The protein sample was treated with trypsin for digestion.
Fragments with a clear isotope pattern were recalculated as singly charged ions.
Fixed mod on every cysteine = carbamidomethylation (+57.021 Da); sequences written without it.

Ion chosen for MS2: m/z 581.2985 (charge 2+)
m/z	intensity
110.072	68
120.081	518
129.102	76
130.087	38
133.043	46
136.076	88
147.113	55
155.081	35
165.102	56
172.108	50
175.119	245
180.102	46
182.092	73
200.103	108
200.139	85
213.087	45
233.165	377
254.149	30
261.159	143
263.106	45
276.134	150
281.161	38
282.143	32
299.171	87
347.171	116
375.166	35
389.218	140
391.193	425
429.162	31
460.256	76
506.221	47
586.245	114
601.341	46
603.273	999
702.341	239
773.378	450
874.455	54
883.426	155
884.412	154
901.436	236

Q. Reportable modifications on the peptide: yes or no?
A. No.

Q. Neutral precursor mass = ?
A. 1160.582 Da, i.e. (m/z − 1.00728) × 2.

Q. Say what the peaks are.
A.
y5: 603.273
immonium F: 120.081
y7: 773.378
y3: 391.193
a2: 233.165
y1: 175.119
y6: 702.341
y8: 901.436
y8-18: 883.426
y8-17: 884.412
internal-FQ: 276.134
b2: 261.159
b3: 389.218
internal-FQA: 347.171
y5-17: 586.245
internal-QA: 200.103
internal-QAV: 299.171
b4: 460.256
internal-QA-28: 172.108
y4: 506.221
internal-PD: 213.087
internal-PDSE: 429.162

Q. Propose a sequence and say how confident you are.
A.
- LFQAVPDSER (secure, 99%)

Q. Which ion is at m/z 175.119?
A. The ion y1 accounts for m/z 175.119: the last residue (R), charge 1+.

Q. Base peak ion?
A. m/z 603.273: y5, the last 5 residues (PDSER), charge 1+.

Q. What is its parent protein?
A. Serine/threonine-protein phosphatase (LOC118262339, A0A2H1X0P5, Spodoptera frugiperda), residues 282 to 291.

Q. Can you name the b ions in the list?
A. b2, b3 and b4.